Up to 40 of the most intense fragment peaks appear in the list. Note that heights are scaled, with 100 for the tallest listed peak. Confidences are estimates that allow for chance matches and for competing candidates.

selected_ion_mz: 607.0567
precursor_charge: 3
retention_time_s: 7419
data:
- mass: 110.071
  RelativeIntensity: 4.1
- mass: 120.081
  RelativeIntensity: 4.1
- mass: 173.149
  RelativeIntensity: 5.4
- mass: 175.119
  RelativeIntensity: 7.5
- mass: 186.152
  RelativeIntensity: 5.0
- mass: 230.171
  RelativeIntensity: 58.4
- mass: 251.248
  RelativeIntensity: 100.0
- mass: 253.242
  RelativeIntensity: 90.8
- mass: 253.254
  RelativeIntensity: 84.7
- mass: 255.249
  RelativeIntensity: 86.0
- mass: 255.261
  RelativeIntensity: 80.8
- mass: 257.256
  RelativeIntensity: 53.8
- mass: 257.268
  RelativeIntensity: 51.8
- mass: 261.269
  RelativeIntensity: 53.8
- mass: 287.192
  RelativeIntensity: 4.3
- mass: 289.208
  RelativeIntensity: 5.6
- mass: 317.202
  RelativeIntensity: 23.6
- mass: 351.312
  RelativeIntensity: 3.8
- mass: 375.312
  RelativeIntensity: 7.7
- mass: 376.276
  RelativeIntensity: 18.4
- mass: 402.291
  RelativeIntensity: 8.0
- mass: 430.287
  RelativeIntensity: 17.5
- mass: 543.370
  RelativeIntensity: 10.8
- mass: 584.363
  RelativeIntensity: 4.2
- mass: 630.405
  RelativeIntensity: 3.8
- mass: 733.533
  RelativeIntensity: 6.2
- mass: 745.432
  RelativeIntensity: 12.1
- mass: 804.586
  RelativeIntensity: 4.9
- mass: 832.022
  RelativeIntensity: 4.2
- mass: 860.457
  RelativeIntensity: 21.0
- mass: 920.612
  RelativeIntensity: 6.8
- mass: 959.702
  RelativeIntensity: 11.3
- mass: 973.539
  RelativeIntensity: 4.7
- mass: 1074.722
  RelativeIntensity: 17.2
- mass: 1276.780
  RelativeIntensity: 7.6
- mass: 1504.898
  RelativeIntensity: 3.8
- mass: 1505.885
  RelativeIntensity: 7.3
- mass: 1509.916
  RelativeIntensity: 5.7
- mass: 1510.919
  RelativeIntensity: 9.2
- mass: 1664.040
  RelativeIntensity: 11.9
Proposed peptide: (tmt)-SLLSDLDLK(tmt)K(tmt) [medium, 70%] / (tmt)-SLLSDDLLK(tmt)K(tmt) [very low, 20%]
Precursor neutral mass: 1818.148 Da
Ions assigned, assuming the first:
376.276: y1
733.533: y2
1074.722: y5
1276.780: y7
317.202: b1
430.287: b2
543.370: b3
630.405: b4
745.432: b5
973.539: b7
289.208: a1
402.291: a2
230.171: tag ion

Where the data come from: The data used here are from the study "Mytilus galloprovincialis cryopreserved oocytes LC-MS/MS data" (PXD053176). Organism(s): Mytilus galloprovincialis. Sample conditions: material: oocytes; multiplexed conditions: seawater control, DMSO 1.5 M, ethylene glycol 1.5 M, each cryoprotectant with flash freezing or monitored slow freezing; fraction: 6. For digestion, trypsin was used. Tandem mass spectra were obtained on LTQ Orbitrap Elite.